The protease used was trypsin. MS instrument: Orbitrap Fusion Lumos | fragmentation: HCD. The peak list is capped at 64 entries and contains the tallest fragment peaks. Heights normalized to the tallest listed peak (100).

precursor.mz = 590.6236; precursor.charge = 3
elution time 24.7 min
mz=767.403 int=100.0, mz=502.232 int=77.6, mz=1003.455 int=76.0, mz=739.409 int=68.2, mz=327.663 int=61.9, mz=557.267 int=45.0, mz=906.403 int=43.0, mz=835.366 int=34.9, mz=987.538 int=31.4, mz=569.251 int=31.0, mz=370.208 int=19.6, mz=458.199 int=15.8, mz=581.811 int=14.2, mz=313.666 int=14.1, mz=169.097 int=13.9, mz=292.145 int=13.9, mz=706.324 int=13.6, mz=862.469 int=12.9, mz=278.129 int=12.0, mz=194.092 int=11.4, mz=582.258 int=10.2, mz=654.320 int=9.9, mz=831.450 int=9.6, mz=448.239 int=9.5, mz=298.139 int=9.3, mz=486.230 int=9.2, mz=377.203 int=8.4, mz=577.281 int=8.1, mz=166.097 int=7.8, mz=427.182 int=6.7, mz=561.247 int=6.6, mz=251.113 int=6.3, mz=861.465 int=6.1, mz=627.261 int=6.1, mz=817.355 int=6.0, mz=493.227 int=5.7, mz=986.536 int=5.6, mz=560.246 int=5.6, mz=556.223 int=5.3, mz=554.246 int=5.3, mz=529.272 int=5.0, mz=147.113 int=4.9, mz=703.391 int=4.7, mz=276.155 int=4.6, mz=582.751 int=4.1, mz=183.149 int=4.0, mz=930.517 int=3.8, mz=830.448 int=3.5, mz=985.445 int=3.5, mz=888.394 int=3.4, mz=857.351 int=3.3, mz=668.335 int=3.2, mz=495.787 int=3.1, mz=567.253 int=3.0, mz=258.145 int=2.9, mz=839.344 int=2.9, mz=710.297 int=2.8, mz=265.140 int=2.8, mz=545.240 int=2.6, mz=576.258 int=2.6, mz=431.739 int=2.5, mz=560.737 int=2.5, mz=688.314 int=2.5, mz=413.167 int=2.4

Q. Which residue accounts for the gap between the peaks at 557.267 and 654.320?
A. Delta = 97.053; match: proline (P) (residue mass 97.053).

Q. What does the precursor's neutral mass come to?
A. Result 1768.849 Da; calc: (m/z − 1.00728) × 3.

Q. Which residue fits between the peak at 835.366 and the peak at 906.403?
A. Here the gap is 71.037, a match for alanine (A) with its residue mass of 71.037.

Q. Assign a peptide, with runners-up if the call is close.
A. VDRDAPIPAEEEATEK, 99%

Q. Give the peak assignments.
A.
147.11,y1
169.10,internal AP
258.15,y2-H2O
276.16,y2
298.14,internal PAE
327.66,b6++
377.20,y3
427.18,internal PAEE
448.24,y4
458.20,internal DRDA
486.23,b4
493.23,y9-H2O++
502.23,y9++
529.27,a5
556.22,internal PAEEE
557.27,b5
577.28,y5
627.26,internal PAEEEA
654.32,b6
688.31,y6-H2O
706.32,y6
739.41,a7
767.40,b7
817.36,y7-H2O
835.37,y7
888.39,y8-H2O
906.40,y8
985.45,y9-H2O
1003.46,y9

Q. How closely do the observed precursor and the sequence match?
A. By calculation the m/z is 590.6233, which means an error of +0.6 ppm.